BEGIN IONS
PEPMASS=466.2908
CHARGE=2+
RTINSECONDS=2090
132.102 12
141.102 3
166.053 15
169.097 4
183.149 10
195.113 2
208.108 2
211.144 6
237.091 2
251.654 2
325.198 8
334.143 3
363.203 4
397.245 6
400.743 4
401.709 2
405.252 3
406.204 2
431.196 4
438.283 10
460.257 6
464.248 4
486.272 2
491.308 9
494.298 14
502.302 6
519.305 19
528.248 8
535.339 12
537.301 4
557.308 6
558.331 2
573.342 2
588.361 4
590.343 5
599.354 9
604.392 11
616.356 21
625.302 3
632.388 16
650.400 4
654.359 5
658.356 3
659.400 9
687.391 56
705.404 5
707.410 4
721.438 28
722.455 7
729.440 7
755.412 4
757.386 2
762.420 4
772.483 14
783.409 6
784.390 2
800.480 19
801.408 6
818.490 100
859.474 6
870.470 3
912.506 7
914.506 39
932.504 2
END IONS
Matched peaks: 132.10 y1 +L | 397.25 y4 +PPA | 494.30 y5 +P | 650.40 y6 +R | 721.44 y7 +A | 818.49 y8 +P | 211.14 b2 +LP | 438.28 b4 +AR | 535.34 b5 +P | 632.39 b6 +P | 729.44 b7 +P | 800.48 b8 +A | 400.74 b8^2+ | 183.15 a2 | 604.39 a6 | 772.48 a8 | 141.10 int PA-CO | 169.10 int PA | 195.11 int PP | 325.20 int PAR | 363.20 int PPPA | 519.31 int PARPP | 616.36 int PARPPP
Peptide call: LPARPPPAL (prob. 99%)
PTMs: none
Formula: C44H74N12O10
Calculated monoisotopic mass: 930.5651 Da
Mass error: +2.1 ppm
Explained intensity: 55%
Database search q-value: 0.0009
Protein match: Tubby-related protein 4 (TULP4, Q9NRJ4)
Position in protein: 1026-1034
Organism: Homo sapiens
Stretches of unproven order: none

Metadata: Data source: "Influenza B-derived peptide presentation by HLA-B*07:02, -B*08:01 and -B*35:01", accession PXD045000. Organism(s): Homo sapiens. The sample: strain: C1R.B*07:02; material: B-lymphoblastoid cells; genotype: transfected with HLA-B*07:02; treatment: uninfected; extract: HLA class I peptides immunopurified with W6/32 antibody; fraction: pool 4. Peptides analyzed as is, no protease digest. The instrument in this experiment was Q Exactive.